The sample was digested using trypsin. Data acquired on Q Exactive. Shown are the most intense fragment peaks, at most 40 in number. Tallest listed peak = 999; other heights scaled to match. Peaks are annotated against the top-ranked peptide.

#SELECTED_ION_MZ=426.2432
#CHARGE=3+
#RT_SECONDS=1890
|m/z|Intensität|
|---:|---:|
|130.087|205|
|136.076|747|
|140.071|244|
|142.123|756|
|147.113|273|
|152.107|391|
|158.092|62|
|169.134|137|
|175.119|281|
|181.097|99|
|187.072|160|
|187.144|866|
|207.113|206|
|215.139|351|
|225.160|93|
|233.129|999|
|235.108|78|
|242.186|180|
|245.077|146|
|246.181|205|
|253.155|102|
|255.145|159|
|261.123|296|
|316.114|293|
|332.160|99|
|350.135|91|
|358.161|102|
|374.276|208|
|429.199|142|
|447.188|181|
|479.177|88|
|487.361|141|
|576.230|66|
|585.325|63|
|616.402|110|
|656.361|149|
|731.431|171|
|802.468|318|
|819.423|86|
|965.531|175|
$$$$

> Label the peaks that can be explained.
y1-NH3 130.087, imm. Y 136.076, y1 147.113, a2 187.144, b2 215.139, y2 246.181, int(ADE) 316.114, int(PYA) 332.160, int(YAD) 350.135, int(DEL) 358.161, y3 374.276, int(ADEL) 429.199, int(PYAD) 447.188, int(YADE) 479.177, y4 487.361, int(PYADE) 576.230, y5 616.402, y6 731.431, y7 802.468, y8 965.531

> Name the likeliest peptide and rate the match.
- LTPYADELKVK	99%

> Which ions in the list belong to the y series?
y1, y2, y3, y4, y5, y6, y7 and y8.

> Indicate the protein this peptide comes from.
Apolipoprotein A-IV (APOA4, F6RZ27), residues 204 to 214.

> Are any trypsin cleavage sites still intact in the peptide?
1: after K9.